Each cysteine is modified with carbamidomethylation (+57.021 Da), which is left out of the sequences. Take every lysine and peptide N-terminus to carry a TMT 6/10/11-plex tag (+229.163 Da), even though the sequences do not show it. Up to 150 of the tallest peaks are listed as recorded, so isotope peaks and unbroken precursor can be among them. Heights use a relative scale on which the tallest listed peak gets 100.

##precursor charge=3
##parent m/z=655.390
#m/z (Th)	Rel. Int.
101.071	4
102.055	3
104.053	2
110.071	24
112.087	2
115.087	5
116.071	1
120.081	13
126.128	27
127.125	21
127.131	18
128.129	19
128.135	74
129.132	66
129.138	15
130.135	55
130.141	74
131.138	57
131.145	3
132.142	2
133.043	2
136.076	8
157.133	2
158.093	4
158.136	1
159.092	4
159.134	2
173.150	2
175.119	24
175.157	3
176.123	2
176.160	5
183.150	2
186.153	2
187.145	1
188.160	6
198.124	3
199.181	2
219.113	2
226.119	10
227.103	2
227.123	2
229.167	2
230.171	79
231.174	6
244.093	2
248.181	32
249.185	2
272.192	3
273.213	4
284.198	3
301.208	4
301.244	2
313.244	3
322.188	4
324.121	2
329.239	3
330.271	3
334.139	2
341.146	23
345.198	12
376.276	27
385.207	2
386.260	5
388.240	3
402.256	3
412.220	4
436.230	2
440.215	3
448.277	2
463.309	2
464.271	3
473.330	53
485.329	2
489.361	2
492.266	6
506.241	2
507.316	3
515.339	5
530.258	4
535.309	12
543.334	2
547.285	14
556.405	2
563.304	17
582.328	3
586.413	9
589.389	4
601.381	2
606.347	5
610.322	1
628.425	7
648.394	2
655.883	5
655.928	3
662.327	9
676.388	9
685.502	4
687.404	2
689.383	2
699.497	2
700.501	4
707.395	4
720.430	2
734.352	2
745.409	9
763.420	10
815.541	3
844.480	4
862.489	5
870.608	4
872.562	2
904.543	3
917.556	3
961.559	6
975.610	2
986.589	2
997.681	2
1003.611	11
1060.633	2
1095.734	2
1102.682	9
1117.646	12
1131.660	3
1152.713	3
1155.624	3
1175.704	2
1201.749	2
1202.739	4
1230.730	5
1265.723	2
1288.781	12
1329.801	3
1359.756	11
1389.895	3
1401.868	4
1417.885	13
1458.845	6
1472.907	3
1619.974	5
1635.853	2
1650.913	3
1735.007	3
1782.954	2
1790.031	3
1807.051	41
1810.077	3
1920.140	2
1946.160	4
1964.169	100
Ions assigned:
175.119 → y1 +R
547.285 → y5
904.543 → y6 +K
1003.611 → y7 +V
1102.682 → y8 +V
1201.749 → y9 +V
601.381 → y9^2
1288.781 → y10 +S
1401.868 → y11 +I
1472.907 → y12 +A
1619.974 → y13 +F
345.198 → b1 +D
492.266 → b2 +F
563.304 → b3 +A
676.388 → b4 +I
763.420 → b5 +S
862.489 → b6 +V
961.559 → b7 +V
1060.633 → b8 +V
1417.885 → b9 +K
158.093 → y1-NH3
530.258 → y5-NH3
986.589 → y7-NH3
543.334 → y8-NH3^2
745.409 → b5-H2O
844.480 → b6-H2O
464.271 → a2
535.309 → a3
648.394 → a4
1389.895 → a9
1964.169 → parent
556.405 → int(VVK)
112.087 → imm(R-NH3)
120.081 → imm(F)
230.171 → tag ion
126.128 → tag reporter
127.125 → tag reporter
127.131 → tag reporter
128.129 → tag reporter
128.135 → tag reporter
129.132 → tag reporter
129.138 → tag reporter
130.135 → tag reporter
130.141 → tag reporter
131.138 → tag reporter
131.145 → tag reporter
132.142 → tag reporter iso1
176.123 → y1 iso1
231.174 → tag ion iso1
Candidate sequences:
#1 DFAISVVVKPSSTR | 0.99
Modified residues: only the fixed ones | Chemical formula: C83[13C]8H152N20[15N]2O25 | Calculated mass: 1963.1508 Da | Explained intensity: 62% | Source protein: Collagen alpha-1(XV) chain (COL15A1, P39059) | Position in protein: 90-103 | Observed mass: 1963.148 Da | Residues whose order the peaks leave open: P10-T13

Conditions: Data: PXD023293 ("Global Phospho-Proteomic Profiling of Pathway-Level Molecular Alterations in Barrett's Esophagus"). The sample was taken from Homo sapiens. Enzyme used for proteolysis: trypsin. Spectra from Q Exactive HF-X. The peak lists were processed by MaxQuant, which moves fragments of known charge to their 1+ m/z.